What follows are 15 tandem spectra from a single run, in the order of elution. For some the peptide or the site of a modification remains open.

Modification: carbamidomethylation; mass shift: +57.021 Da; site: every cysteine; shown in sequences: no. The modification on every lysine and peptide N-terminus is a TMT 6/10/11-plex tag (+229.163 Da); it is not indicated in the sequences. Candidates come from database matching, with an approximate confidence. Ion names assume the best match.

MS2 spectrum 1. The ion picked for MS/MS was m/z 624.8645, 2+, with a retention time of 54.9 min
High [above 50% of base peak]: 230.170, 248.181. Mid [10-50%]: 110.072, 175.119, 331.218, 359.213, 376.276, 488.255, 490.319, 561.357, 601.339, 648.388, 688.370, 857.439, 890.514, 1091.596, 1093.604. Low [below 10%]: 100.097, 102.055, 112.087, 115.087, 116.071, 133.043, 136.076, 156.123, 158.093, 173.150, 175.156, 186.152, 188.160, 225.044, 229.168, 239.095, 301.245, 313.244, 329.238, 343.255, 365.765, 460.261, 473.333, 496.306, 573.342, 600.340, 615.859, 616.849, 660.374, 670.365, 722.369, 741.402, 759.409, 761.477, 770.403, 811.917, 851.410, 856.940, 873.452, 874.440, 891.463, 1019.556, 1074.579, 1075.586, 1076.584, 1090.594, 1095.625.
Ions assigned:
376.276,y1
490.319,y2
561.357,y3
648.388,y4
761.477,y5
890.514,y6
359.213,b1
488.255,b2
601.339,b3
688.370,b4
759.409,b5
873.452,b6
670.365,b4-H2O
741.402,b5-H2O
331.218,a1
460.261,a2
573.342,a3
660.374,a4
615.859,precursor-H2O^2
102.055,immonium E
230.170,whole tag
Likeliest peptide: EELSANK 0.99
Calculated monoisotopic mass: 1247.7127 Da | Residues whose order the peaks leave open: none

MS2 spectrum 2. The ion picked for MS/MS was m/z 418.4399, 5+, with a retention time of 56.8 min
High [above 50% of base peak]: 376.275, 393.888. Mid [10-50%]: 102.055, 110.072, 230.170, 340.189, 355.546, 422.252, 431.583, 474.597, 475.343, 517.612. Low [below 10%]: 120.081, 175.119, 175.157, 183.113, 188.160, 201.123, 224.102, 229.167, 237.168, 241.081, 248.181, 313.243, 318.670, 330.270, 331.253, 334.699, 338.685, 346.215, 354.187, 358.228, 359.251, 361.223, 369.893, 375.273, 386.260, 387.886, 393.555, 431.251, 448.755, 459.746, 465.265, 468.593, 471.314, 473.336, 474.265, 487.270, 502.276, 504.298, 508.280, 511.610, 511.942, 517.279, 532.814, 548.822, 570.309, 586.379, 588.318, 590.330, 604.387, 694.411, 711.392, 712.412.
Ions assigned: nothing assigned
Likeliest peptide: no peptide assigned

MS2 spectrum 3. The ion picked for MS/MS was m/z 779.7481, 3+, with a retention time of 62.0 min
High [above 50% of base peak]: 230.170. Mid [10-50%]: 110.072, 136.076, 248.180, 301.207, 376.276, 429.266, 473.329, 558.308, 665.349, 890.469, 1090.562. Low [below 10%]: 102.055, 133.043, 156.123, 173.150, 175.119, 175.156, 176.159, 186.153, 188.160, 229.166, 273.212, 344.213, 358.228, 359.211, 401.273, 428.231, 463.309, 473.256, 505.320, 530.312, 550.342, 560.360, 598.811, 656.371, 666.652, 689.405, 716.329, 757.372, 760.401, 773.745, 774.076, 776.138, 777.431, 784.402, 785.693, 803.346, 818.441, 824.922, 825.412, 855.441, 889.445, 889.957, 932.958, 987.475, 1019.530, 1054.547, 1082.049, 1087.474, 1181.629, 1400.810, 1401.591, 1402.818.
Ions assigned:
376.276,y1
473.329,y2
560.360,y3
689.405,y4
818.441,y5
777.431,y9^2
890.469,y11^2
301.207,b1
429.266,b2
558.308,b3
784.402,b5
855.441,b6
760.401,b9^2
824.922,b10^2
889.445,b11^2
932.958,b12^2
273.212,a1
401.273,a2
530.312,a3
773.745,precursor-H2O^3
774.076,precursor-NH3^3
102.055,immonium E
133.043,immonium C(cam)
230.170,whole tag
Likeliest peptide: AQEPEACFKEESPK 0.99
Calculated monoisotopic mass: 2336.2291 Da | Taxon: Bos taurus | Residues whose order the peaks leave open: P4-E5, C7-K9

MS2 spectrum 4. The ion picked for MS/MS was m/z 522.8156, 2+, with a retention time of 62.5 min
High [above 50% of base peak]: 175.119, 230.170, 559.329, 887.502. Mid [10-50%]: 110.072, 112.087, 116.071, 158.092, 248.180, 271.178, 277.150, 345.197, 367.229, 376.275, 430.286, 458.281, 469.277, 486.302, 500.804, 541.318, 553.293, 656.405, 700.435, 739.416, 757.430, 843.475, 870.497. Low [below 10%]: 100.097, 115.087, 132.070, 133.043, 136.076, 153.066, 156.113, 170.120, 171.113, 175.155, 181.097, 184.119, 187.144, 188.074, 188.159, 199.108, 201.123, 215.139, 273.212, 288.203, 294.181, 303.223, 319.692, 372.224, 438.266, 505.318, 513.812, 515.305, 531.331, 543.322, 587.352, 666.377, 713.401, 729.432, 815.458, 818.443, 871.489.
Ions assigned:
175.119,y1
288.203,y2
486.302,y4
587.352,y5
294.181,y5^2
700.435,y6
345.197,b1
458.281,b2
559.329,b3
757.430,b5
158.092,y1-NH3
271.178,y2-NH3
372.224,y3-NH3
469.277,y4-NH3
541.318,b3-H2O
739.416,b5-H2O
430.286,a2
531.331,a3
729.432,a5
513.812,precursor-H2O^2
171.113,int(TP-CO)
181.097,int(TP-H2O)
187.144,int(IT-CO)
199.108,int(TP)
215.139,int(IT)
112.087,immonium R-NH3
230.170,whole tag
Likeliest peptide: DITPTLR 0.95
Calculated monoisotopic mass: 1043.6178 Da | Taxon: Bos taurus | Residues whose order the peaks leave open: P4-T5

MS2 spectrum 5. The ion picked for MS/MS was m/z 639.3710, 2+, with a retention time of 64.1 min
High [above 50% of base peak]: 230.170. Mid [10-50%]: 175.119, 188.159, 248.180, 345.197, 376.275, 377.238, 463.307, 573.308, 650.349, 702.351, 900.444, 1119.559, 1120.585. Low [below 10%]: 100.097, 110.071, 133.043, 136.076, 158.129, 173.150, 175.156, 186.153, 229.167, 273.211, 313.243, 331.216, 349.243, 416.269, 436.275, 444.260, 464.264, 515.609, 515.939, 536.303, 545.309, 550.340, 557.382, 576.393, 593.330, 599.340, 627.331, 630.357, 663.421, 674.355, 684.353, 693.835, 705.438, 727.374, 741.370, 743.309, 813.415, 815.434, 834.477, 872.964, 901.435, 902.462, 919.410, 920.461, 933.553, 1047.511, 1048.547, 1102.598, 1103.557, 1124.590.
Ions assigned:
376.275,y1
463.307,y2
576.393,y3
705.438,y4
834.477,y5
933.553,y6
345.197,b1
444.260,b2
573.308,b3
702.351,b4
815.434,b5
902.462,b6
416.269,a2
545.309,a3
674.355,a4
230.170,whole tag
Likeliest peptide: DVEELSK 0.99
Calculated monoisotopic mass: 1276.7280 Da | Taxon: Bos taurus | Residues whose order the peaks leave open: none
Likely also present: FSYGGCK, 2+, precursor 638.84. Ions: y2 536.303, y3 593.330, b3 627.331, y4 650.349, b4 684.353, y5 813.415, y6 900.444

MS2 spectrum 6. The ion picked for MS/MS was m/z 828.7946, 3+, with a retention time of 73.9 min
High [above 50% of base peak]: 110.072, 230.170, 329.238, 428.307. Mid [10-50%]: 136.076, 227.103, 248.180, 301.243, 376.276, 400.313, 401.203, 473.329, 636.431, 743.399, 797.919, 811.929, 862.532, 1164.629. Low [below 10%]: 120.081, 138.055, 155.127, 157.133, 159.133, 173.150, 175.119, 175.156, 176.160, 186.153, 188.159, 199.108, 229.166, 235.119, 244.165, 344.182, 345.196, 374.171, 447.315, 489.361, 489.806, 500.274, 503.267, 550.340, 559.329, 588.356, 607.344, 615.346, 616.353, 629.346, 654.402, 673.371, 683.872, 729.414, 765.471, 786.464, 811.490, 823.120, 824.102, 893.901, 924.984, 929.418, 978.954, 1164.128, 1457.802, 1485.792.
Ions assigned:
376.276,y1
489.361,y2
636.431,y3
765.471,y4
862.532,y5
1457.802,y10
729.414,y10^2
329.238,b1
559.329,b3
786.464,b5
629.346,b10^2
1485.792,b12
743.399,b12^2
811.929,b13^2
924.984,b15^2
301.243,a1
823.120,precursor-NH3^3
374.171,int(PEF)
110.072,immonium H
120.081,immonium F
230.170,whole tag
Likeliest peptide: VTEARPGSMVVEHPEFLK 0.99
Calculated monoisotopic mass: 2483.3612 Da | Taxon: Bos taurus | Residues whose order the peaks leave open: T2-E3, A4-R5, P6-S8, M9-V10, V11-E12

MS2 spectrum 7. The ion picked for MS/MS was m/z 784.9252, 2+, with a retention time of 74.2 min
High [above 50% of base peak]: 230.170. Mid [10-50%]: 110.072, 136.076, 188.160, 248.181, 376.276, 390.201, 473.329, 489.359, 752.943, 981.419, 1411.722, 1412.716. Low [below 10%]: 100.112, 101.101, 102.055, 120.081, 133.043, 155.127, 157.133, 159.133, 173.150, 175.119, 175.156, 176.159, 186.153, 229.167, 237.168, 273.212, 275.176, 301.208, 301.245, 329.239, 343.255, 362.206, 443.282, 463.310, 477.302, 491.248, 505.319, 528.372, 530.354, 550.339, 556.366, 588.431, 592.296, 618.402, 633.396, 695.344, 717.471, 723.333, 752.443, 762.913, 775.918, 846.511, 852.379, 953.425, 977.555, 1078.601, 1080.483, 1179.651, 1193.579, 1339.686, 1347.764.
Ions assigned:
376.276,y1
489.359,y2
588.431,y3
717.471,y4
846.511,y5
977.555,y6
1078.601,y7
1179.651,y8
390.201,b1
491.248,b2
592.296,b3
723.333,b4
852.379,b5
981.419,b6
1080.483,b7
1193.579,b8
362.206,a1
695.344,a4
953.425,a6
775.918,precursor-H2O^2
102.055,immonium E
133.043,immonium C(cam)
230.170,whole tag
Likeliest peptide: CTTMEEVLK 0.99
Calculated monoisotopic mass: 1567.8355 Da | Taxon: Bos taurus | Residues whose order the peaks leave open: none

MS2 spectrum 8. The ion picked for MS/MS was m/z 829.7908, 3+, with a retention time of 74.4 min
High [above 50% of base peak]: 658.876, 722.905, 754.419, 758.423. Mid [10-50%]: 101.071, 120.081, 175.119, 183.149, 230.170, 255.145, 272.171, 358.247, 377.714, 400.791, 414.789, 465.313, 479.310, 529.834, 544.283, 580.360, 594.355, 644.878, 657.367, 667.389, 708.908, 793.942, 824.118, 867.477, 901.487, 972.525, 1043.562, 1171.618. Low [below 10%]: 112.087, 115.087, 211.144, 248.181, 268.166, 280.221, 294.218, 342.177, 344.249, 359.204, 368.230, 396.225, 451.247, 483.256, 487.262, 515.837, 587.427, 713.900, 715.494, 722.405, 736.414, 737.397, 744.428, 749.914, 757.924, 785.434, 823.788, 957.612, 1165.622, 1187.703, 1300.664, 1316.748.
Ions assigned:
175.119,y1
272.171,y2
359.204,y3
487.262,y5
544.283,y6
657.367,y7
754.419,y8
377.714,y8^2
901.487,y9
451.247,y9^2
972.525,y10
1043.562,y11
1171.618,y12
1300.664,y13
587.427,b1
294.218,b1^2
358.247,b2^2
414.789,b3^2
957.612,b4
479.310,b4^2
529.834,b5^2
1187.703,b6
594.355,b6^2
1316.748,b7
658.876,b7^2
722.905,b8^2
758.423,b9^2
793.942,b10^2
867.477,b11^2
255.145,y2-NH3
342.177,y3-NH3
736.414,y8-H2O
737.397,y8-NH3
713.900,b8-H2O^2
749.914,b9-NH3^2
785.434,b10-NH3^2
823.788,precursor-H2O^3
824.118,precursor-NH3^3
183.149,int(PL-CO)
211.144,int(PL)
268.166,int(PLG)
396.225,int(PLGGA)
483.256,int(PLGGAS)
101.071,immonium Q
112.087,immonium R-NH3
120.081,immonium F
230.170,whole tag
Likeliest peptide: KQLETEEQAAFPLGGASPR 0.99
Calculated monoisotopic mass: 2486.3535 Da | Residues whose order the peaks leave open: G15-A16

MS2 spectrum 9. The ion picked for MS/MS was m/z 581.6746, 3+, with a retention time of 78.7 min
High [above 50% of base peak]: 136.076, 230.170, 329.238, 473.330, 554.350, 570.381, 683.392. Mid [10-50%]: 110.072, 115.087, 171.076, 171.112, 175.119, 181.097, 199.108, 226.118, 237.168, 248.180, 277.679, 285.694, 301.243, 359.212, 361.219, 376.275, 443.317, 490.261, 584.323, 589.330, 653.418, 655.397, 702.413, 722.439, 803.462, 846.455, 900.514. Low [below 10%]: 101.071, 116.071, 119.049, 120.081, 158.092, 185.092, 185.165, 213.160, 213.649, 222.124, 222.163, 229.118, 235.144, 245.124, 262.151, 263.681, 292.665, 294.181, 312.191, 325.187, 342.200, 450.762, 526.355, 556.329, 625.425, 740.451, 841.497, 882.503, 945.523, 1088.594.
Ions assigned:
376.275,y1
473.330,y2
237.168,y2^2
570.381,y3
285.694,y3^2
359.212,b1
584.323,b3
683.392,b4
846.455,b5
945.523,b6
556.329,a3
655.397,a4
325.187,int(PQV)
101.071,immonium Q
136.076,immonium Y
230.170,whole tag
Likeliest peptide: EPQVYVLDPPK 0.99
Calculated monoisotopic mass: 1742.0020 Da | Residues whose order the peaks leave open: P2-Q3, L7-D8

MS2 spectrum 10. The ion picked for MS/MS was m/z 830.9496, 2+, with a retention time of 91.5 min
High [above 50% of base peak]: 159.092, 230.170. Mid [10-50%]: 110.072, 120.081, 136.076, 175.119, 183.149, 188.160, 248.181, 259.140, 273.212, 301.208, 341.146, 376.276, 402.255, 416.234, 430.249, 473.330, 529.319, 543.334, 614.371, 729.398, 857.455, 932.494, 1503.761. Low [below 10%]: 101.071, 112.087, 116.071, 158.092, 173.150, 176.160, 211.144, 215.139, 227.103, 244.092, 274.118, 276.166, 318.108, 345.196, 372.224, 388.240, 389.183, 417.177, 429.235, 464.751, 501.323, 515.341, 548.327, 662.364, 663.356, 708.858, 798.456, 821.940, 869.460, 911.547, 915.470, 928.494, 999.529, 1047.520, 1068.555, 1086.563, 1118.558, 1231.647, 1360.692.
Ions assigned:
175.119,y1
276.166,y2
662.364,y5
932.494,y8
1047.520,y9
1118.558,y10
1231.647,y11
1360.692,y12
301.208,b1
430.249,b2
543.334,b3
614.371,b4
729.398,b5
857.455,b6
928.494,b7
999.529,b8
1086.563,b9
158.092,y1-NH3
259.140,y2-NH3
372.224,y3-NH3
915.470,y8-NH3
1068.555,b9-H2O
273.212,a1
402.255,a2
515.341,a3
821.940,precursor-H2O^2
215.139,int(LT)
244.092,int(DQ)
274.118,int(SW)
101.071,immonium Q
112.087,immonium R-NH3
159.092,immonium W
230.170,whole tag
Likeliest peptide: AELADQAASWLTR 0.99
Calculated monoisotopic mass: 1659.8783 Da | Residues whose order the peaks leave open: W10-L11

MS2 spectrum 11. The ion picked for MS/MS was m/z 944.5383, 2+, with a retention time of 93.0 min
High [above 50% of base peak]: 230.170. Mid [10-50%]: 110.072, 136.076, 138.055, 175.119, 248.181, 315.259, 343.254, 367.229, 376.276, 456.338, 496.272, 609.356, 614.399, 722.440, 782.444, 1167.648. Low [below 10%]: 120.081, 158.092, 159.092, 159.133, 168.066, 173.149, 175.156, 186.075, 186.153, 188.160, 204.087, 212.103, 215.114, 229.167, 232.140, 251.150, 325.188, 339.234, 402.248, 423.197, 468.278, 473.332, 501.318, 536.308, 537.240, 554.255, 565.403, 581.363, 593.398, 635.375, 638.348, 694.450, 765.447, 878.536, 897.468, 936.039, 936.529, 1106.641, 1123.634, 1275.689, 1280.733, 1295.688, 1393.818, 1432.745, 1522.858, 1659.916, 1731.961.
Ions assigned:
376.276,y1
536.308,y2
635.375,y3
782.444,y4
897.468,y5
1123.634,y7
1295.688,y9
1432.745,y10
343.254,b1
456.338,b2
593.398,b3
765.447,b5
878.536,b6
1106.641,b8
315.259,a1
565.403,a3
423.197,int(LHGD)
110.072,immonium H
120.081,immonium F
230.170,whole tag
Likeliest peptide: ILHGDLIDFVCK 0.99
Calculated monoisotopic mass: 1887.0694 Da | Taxon: Bos taurus | Residues whose order the peaks leave open: G4-D5

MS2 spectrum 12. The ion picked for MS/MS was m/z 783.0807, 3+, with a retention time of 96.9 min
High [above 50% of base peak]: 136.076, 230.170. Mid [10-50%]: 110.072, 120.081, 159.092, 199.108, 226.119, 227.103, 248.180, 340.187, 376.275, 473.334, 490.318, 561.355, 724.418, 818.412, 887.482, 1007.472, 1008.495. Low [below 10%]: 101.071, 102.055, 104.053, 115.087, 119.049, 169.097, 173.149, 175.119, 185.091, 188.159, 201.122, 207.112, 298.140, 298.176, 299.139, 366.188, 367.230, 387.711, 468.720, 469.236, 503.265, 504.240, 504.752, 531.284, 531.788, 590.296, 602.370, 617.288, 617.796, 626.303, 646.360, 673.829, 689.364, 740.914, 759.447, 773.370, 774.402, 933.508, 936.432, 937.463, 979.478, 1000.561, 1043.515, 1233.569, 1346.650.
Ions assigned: nothing assigned
Likeliest peptide: unidentified

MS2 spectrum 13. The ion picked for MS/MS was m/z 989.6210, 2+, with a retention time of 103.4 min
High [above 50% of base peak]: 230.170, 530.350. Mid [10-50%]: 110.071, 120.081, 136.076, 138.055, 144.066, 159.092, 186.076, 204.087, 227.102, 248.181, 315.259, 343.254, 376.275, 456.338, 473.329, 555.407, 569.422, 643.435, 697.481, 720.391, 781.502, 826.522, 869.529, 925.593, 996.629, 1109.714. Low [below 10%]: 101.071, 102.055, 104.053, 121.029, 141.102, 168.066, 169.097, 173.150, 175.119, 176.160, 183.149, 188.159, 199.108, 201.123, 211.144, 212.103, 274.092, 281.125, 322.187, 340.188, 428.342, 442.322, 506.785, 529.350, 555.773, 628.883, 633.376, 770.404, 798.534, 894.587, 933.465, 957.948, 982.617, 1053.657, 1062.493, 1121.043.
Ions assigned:
376.275,y1
530.350,y3
643.435,y4
869.529,y6
982.617,y7
1053.657,y8
343.254,b1
456.338,b2
569.422,b3
697.481,b4
826.522,b5
925.593,b6
996.629,b7
1109.714,b8
315.259,a1
428.342,a2
798.534,a5
183.149,int(LP-CO)
199.108,int(PE-CO)
211.144,int(LP)
227.102,int(PE)
340.188,int(LPE)
101.071,immonium Q
102.055,immonium E
230.170,whole tag
Likeliest peptide: LLLQEVALPEIPGK 0.98
Calculated monoisotopic mass: 1977.2280 Da | Taxon: Bos taurus | Residues whose order the peaks leave open: P9-E10, P12-G13

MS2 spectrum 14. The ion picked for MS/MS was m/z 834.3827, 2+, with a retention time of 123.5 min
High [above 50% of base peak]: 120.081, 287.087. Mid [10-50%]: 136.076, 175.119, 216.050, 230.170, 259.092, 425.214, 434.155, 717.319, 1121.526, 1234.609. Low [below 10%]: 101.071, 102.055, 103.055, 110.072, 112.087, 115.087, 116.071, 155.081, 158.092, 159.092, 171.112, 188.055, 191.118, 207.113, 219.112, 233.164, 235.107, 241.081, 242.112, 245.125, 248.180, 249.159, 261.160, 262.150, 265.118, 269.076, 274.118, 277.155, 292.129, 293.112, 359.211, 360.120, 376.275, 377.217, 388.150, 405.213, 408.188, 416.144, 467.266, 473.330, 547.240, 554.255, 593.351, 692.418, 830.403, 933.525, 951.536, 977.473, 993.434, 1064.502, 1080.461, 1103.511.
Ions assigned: nothing assigned
Likeliest peptide: unknown

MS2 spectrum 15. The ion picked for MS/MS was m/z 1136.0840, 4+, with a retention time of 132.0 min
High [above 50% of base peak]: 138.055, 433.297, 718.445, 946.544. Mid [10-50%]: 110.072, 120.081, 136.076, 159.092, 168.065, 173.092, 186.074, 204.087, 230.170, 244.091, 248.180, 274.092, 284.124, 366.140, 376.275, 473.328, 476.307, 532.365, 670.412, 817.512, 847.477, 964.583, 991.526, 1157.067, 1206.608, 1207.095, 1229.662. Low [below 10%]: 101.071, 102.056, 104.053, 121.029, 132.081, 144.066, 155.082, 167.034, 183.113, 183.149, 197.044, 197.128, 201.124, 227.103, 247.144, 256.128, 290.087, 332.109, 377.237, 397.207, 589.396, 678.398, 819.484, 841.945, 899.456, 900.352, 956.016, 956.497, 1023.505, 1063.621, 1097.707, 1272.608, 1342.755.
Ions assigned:
376.275,y1
433.297,y2
532.365,y3
817.512,y5
964.583,y6
377.237,b1
476.307,b2
589.396,b3
847.477,b5
946.544,b6
1229.662,b9
1342.755,b10
819.484,a5
155.082,int(PG)
173.092,int(AT)
197.128,int(VP)
244.091,int(DQ)
247.144,int(VF)
284.124,int(PGE)
332.109,int(TDD)
397.207,int(PGEL)
101.071,immonium Q
102.056,immonium E
104.053,immonium M
120.081,immonium F
159.092,immonium W
230.170,whole tag
Likeliest peptide: FVIEEVPGELM(ox)QEDLATDDVMLLDTWDQVFVWVGK 0.55; else FVIEEVPGELMQEDLATDDVM(ox)LLDTWDQVFVWVGK 0.30
Taxon: Bos taurus

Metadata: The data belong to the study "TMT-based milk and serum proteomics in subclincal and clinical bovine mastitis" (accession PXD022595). The specimen is from Bos taurus. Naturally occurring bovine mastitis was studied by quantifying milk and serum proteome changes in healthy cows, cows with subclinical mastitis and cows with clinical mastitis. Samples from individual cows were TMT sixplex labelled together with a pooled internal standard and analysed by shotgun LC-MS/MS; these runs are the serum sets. The sample: material: serum. Enzymatic digestion was performed using trypsin. Data acquired on Q Exactive.